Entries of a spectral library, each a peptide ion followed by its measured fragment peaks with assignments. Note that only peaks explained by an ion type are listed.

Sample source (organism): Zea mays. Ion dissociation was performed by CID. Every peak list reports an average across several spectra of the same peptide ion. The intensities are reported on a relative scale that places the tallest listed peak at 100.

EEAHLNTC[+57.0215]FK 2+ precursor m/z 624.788
[
	[259.088,7] b2
	[294.177,7] y2
	[312.115,3] b3-H2O
	[439.187,10] a4
	[449.173,14] b4-H2O
	[454.207,9] y3
	[460.218,20] y7^2+
	[467.182,19] b4
	[495.737,27] y8^2+
	[551.251,6] y9-H2O^2+
	[555.249,13] y4
	[560.257,11] y9^2+
	[562.253,5] b5-H2O
	[580.263,20] b5
	[615.773,100] parent-H2O^2+
	[652.268,4] y5-NH3
	[666.313,7] a6
	[669.291,42] y5
	[676.294,9] b6-H2O
	[694.306,8] b6
	[777.346,8] b7-H2O
	[782.375,63] y6
	[795.350,9] b7
	[919.433,24] y7
	[937.367,7] b8-H2O
	[955.385,13] b8
	[990.470,14] y8
	[1084.437,4] b9-H2O
	[1102.450,8] b9
]
Match probability: 0.99

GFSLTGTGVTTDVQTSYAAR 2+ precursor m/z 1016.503
[
	[292.124,19] b3
	[387.198,19] b4-H2O
	[405.207,18] b4
	[480.245,31] y4
	[506.253,46] b5
	[563.271,22] b6
	[567.279,33] y5
	[636.323,25] a7
	[646.304,50] b7-H2O
	[664.321,54] b7
	[668.325,43] y6
	[703.331,33] b8-H2O
	[721.339,28] b8
	[763.865,24] y15^2+
	[792.406,13] a9
	[796.383,59] y7
	[814.388,28] y16^2+
	[814.892,34] y16^2+ M+1
	[820.405,94] b9
	[870.929,12] y17^2+
	[895.452,30] y8
	[896.458,33] y8 M+1
	[905.440,24] y18-H2O^2+
	[921.453,29] b10
	[1007.484,100] parent-H2O^2+
	[1010.471,41] y9
	[1111.521,35] y10
	[1212.568,79] y11
	[1236.594,16] b13
	[1311.637,19] y12
	[1368.656,21] y13
	[1526.713,21] y15
]
Match probability: 0.99

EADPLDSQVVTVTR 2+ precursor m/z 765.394
[
	[276.167,20] y2
	[298.097,7] b3-H2O
	[316.108,6] b3
	[375.224,10] y3
	[395.158,7] b4-H2O
	[476.276,63] y4
	[508.243,12] b5-H2O
	[575.344,29] y5
	[576.341,8] y5 M+1
	[598.822,6] y11-H2O^2+
	[599.320,7] y11-NH3^2+
	[607.832,100] y11^2+
	[623.260,12] b6-H2O
	[641.266,16] b6
	[656.842,7] y12-NH3^2+
	[665.346,39] y12^2+
	[674.409,27] y6
	[710.296,15] b7-H2O
	[728.294,10] b7
	[756.859,6] parent-NH3^2+
	[802.459,25] y7
	[839.331,6] b8-NH3
	[856.351,14] b8
	[872.464,6] y8-NH3
	[889.500,32] y8
	[890.502,36] y8 M+1
	[937.406,10] b9-H2O
	[955.435,6] b9
	[956.423,7] b9 M+1
	[1004.524,57] y9
	[1054.496,12] b10
	[1117.605,6] y10
	[1214.662,16] y11
]
Match probability: 0.99

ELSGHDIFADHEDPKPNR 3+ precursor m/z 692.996
[
	[386.207,10] y3
	[496.741,13] y8^2+
	[524.243,9] b5
	[611.354,70] y5
	[611.767,7] b11^2+
	[612.278,31] y16^3+
	[649.972,10] y17^3+
	[676.288,11] b12^2+
	[686.983,100] parent-H2O^3+
	[719.849,13] y12^2+
	[724.800,9] b13-H2O^2+
	[725.300,12] b13-H2O^2+ M+1
	[726.380,18] y6
	[733.803,29] b13^2+
	[752.349,7] b7
	[777.361,19] y13^2+
	[777.860,24] y13^2+ M+1
	[846.383,10] b15^2+
	[855.419,13] y7
	[874.401,10] y15^2+
	[917.917,26] y16^2+
	[1085.477,9] b10
]
Match probability: 0.99

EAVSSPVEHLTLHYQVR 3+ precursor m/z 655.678
[
	[282.139,8] b3-H2O
	[369.168,10] b4-H2O
	[555.953,8] y14^3+
	[565.301,13] y4
	[576.302,6] int. PVEHL
	[583.817,14] y9^2+
	[588.977,9] y15^3+
	[639.330,5] y10-H2O^2+
	[648.337,12] y10^2+
	[649.665,23] parent-H2O^3+
	[697.867,10] y11^2+
	[702.358,23] y5
	[746.395,91] y12^2+
	[789.912,45] y13^2+
	[824.421,11] y14-H2O^2+
	[833.426,100] y14^2+
	[882.961,32] y15^2+
	[916.487,25] y7
	[1029.567,15] y8
	[1166.627,7] y9
]
Match probability: 0.99

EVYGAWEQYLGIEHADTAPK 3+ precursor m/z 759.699
[
	[221.086,23] int. YG
	[258.103,20] int. EQ
	[374.163,23] b3-H2O
	[416.245,17] y4
	[431.185,44] b4-H2O
	[478.199,20] int. YGAW
	[492.236,26] a5
	[502.226,26] b5-H2O
	[519.754,29] y10^2+
	[520.231,28] b5
	[602.308,23] y6
	[657.826,44] y12^2+
	[658.330,44] y12^2+ M+1
	[678.307,24] a6
	[683.656,49] y18^3+
	[706.310,36] b6
	[713.346,29] y13-NH3^2+
	[721.857,47] y13^2+
	[739.353,94] y7
	[777.372,19] y14-H2O^2+
	[786.376,65] y14^2+
	[786.878,85] y14^2+ M+1
	[868.402,42] y8
	[870.900,19] y15-NH3^2+
	[879.418,100] y15^2+
	[914.932,28] y16^2+
	[943.446,88] y17^2+
	[1024.972,78] y18^2+
	[1038.508,54] y10
	[1151.593,25] y11
]
Match probability: 0.99